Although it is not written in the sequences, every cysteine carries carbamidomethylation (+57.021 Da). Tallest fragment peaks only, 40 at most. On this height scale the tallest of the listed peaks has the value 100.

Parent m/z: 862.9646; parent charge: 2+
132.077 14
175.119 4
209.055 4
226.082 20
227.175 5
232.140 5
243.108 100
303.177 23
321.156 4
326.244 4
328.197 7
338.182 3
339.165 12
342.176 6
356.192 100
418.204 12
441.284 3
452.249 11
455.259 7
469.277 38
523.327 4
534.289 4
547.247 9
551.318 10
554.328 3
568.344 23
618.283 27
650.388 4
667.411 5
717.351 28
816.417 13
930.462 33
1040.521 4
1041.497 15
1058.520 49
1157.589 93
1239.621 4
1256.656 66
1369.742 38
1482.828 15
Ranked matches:
  NQLLVVQNVVAEDAGR	confident
Calculated mass: 1723.9217 Da; Intensity explained: 95%; Cleavages seen: 14 of 15; Species: Homo sapiens
Identified fragments: y1 at 175.119 | b2-NH3 at 226.082 | LL internal at 227.175 | y2 at 232.140 | b2 at 243.108 | y3 at 303.177 | LLV internal at 326.244 | a3 at 328.197 | b3-H2O at 338.182 | b3-NH3 at 339.165 | VQN internal at 342.176 | b3 at 356.192 | y4 at 418.204 | a4 at 441.284 | b4-NH3 at 452.249 | b4 at 469.277 | y5 at 547.247 | b5-NH3 at 551.318 | b5 at 568.344 | y6 at 618.283 | b6-NH3 at 650.388 | b6 at 667.411 | y7 at 717.351 | y8 at 816.417 | y9 at 930.462 | y10-NH3 at 1041.497 | y10 at 1058.520 | y11 at 1157.589 | y12-NH3 at 1239.621 | y12 at 1256.656 | y13 at 1369.742 | y14 at 1482.828

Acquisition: Derived from Homo sapiens. Fragmentation: HCD.